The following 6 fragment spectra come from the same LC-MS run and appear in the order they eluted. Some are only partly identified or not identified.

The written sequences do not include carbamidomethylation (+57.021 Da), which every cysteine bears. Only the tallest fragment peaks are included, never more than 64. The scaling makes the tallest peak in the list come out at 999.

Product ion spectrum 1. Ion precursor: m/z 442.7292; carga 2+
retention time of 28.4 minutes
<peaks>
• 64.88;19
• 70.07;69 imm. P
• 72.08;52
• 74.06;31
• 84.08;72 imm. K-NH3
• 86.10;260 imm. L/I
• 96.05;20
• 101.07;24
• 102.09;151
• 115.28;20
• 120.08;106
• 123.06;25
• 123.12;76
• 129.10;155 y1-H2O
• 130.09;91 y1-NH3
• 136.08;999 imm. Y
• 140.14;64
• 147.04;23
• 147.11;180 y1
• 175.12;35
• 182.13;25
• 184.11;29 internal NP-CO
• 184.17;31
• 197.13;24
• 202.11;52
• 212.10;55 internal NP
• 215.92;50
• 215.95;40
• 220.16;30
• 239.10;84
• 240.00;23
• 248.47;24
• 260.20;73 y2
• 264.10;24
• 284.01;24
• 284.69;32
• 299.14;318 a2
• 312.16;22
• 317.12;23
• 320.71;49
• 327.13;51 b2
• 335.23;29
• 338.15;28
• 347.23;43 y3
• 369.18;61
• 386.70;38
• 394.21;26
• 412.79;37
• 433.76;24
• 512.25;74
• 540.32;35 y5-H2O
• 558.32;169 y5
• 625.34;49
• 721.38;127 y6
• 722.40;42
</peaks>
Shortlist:
- YYNPSLK	probable
PTMs: none; Precursor mass error: -0.1 ppm

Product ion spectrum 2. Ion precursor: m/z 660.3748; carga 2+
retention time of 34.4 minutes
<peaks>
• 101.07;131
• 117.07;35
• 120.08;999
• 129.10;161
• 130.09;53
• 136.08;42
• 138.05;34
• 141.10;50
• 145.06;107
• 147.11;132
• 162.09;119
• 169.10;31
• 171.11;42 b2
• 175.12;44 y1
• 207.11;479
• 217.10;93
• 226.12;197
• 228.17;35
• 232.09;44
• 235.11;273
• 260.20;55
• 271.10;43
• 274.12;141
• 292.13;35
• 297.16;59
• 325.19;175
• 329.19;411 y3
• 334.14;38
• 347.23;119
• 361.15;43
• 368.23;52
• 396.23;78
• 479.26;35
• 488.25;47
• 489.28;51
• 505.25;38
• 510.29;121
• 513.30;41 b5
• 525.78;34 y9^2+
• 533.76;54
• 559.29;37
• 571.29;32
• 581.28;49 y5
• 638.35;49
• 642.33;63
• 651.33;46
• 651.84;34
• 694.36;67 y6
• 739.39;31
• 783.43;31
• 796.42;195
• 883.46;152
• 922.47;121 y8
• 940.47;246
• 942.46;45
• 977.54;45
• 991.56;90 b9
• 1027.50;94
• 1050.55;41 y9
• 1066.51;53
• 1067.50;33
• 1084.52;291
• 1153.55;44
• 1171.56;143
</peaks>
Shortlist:
- GIVKDIIHDPGR	probable
PTMs: none; Precursor mass error: -0.5 ppm

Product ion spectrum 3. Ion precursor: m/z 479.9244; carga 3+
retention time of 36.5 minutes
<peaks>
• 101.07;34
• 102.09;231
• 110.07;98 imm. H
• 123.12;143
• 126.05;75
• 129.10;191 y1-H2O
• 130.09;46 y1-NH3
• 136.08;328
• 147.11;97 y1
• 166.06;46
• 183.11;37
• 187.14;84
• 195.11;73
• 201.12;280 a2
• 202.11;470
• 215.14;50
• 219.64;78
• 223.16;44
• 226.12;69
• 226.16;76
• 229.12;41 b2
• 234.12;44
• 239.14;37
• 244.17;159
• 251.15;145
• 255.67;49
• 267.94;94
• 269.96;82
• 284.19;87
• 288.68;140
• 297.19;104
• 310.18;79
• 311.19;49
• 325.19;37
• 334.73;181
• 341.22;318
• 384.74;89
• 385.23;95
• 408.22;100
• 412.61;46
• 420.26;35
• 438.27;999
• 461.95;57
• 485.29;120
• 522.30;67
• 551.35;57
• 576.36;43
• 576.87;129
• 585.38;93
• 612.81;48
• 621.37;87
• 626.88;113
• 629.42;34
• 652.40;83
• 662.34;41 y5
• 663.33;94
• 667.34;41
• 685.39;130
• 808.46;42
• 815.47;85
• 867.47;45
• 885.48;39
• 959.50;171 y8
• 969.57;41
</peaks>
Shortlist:
- DLLHPSLEEEKK	probable
PTMs: none; Precursor mass error: +0.2 ppm; From protein: Small ribosomal subunit protein eS27-like (Rps27l, Q6ZWY3)

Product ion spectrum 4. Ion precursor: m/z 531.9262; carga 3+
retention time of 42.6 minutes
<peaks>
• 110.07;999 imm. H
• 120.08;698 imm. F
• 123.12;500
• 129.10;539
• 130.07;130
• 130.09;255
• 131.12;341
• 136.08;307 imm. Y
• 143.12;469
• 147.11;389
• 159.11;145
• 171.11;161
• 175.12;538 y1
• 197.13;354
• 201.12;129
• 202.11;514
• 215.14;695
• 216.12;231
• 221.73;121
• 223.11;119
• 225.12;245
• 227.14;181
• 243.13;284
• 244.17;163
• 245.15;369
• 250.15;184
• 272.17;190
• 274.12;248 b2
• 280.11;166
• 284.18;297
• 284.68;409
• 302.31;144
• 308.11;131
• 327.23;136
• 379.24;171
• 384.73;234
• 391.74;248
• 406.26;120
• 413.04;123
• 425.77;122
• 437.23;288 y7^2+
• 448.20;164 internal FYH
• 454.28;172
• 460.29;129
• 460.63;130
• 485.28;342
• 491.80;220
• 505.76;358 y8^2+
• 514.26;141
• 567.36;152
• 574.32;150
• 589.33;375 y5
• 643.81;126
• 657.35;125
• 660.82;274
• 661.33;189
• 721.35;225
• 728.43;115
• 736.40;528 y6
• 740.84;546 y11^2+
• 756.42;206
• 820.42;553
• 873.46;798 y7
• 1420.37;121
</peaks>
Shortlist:
- ICFYHHFSVVER	secure
PTMs: only the fixed ones; Precursor mass error: +0.6 ppm; From protein: AP-3 complex subunit delta-1 (Ap3d1, O54774)

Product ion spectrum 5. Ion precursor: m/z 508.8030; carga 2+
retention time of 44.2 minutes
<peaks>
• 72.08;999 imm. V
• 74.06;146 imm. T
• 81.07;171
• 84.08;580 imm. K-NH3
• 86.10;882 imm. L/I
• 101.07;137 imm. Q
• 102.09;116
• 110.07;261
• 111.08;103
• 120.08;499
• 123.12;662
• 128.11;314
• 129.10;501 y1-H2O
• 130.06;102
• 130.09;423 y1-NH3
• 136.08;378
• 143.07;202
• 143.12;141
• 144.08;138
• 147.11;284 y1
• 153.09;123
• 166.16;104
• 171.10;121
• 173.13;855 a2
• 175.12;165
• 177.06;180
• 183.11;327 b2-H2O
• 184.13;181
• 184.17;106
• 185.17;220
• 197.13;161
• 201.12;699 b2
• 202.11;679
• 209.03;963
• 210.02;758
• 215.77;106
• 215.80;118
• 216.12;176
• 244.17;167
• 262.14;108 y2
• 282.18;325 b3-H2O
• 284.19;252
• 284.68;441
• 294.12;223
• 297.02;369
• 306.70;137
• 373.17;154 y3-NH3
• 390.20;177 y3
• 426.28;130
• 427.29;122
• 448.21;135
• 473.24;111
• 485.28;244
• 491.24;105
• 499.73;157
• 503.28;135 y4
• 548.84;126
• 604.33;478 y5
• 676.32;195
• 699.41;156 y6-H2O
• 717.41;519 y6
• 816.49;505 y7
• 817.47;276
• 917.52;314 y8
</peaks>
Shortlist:
- VTVLTLQDK	secure
PTMs: none; Precursor mass error: +0.1 ppm; From protein: SUMO-activating enzyme subunit 2 (Uba2, Q9Z1F9)

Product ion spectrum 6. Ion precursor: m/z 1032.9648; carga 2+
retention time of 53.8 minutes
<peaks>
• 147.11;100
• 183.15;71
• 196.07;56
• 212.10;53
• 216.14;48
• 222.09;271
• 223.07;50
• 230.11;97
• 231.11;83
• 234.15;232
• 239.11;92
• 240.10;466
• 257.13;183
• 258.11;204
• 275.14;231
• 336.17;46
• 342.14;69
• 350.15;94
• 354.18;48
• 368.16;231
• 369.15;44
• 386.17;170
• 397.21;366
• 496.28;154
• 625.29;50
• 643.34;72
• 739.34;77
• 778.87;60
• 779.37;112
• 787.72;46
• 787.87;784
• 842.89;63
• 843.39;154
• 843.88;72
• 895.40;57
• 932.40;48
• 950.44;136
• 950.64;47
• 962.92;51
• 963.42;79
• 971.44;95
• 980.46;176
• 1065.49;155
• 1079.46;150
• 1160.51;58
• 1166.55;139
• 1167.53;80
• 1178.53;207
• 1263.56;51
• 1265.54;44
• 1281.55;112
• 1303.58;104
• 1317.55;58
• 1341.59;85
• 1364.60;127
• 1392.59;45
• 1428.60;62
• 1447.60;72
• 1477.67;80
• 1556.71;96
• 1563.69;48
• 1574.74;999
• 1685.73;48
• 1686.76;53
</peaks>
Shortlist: none found

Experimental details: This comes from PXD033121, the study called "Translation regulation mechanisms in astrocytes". The sample was taken from Mus musculus. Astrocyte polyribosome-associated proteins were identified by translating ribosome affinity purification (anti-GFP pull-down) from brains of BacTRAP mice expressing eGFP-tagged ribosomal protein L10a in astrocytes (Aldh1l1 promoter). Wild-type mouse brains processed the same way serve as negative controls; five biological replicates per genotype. Protease: trypsin. The fragmentation method was HCD, and the measurements were made on Q Exactive HF.